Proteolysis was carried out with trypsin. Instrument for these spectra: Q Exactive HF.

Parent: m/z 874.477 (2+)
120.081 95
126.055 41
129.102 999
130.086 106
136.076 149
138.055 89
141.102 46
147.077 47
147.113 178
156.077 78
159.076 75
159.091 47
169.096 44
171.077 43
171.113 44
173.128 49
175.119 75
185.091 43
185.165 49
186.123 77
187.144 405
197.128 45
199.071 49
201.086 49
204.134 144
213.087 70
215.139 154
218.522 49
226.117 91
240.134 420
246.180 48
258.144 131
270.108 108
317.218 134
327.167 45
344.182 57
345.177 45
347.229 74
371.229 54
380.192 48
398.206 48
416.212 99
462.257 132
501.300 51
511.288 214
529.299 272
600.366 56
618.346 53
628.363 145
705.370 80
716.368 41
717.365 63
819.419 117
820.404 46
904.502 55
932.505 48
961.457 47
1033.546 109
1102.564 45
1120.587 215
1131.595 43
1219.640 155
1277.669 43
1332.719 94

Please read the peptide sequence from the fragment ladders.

With a charge of 2+, the precursor at m/z 874.477 amounts to 1746.939 Da as a neutral molecule.

y ladder, read from the C-terminal end, beginning with water plus a proton (19.018):
y1 147.113: +128.095 = K
y2 246.180: +99.067 = V
y3 347.229: +101.049 = T
y4 462.257: +115.028 = D
y? 618.346: +156.089 = a mass that would fit R, or G + V
y? 705.370: +87.024 = S
y? 819.419: +114.049 = N
y? 932.505: +113.086 = L/I
y? 1033.546: +101.041 = T
y? 1120.587: +87.041 = S
y? 1219.640: +99.053 = V
y? 1332.719: +113.079 = L/I
Delta mass, final y ion to intact peptide (MH+): 415.23 = an unassigned stretch

Beginning at a proton (1.007), read the b ions from the N-terminus:
b2 159.076: +158.069 = a mass that would fit A + S, or G + T
b4 416.212: +257.136 = a mass that would fit A + W, or E + K, or R + T
b5 529.299: +113.087 = L/I
b6 628.363: +99.064 = V

Partial sequence: {158.069}{257.136}LVSTLNS{156.089}DTVK. I and L are not distinguished.

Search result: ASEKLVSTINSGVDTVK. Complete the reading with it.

Gap 158.069 -> AS (158.069)
Gap 257.136 -> EK (257.138)
Gap 156.089 -> GV (156.090)
Calculated mass 1746.936 Da; observed 1746.939 Da.

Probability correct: 99%
Peak identities: 129.102 (y1-H2O), 130.086 (y1-NH3), 147.113 (y1), 159.076 (b2), 246.180 (y2), 270.108 (b3-H2O), 327.167 (int(SEK-H2O)), 345.177 (int(SEK)), 347.229 (y3), 371.229 (int(EKL)), 398.206 (b4-H2O), 416.212 (b4), 462.257 (y4), 501.300 (a5), 511.288 (b5-H2O), 529.299 (b5), 600.366 (a6), 618.346 (y6), 628.363 (b6), 705.370 (y7), 819.419 (y8), 932.505 (y9), 1033.546 (y10), 1102.564 (y11-H2O), 1120.587 (y11), 1219.640 (y12), 1332.719 (y13)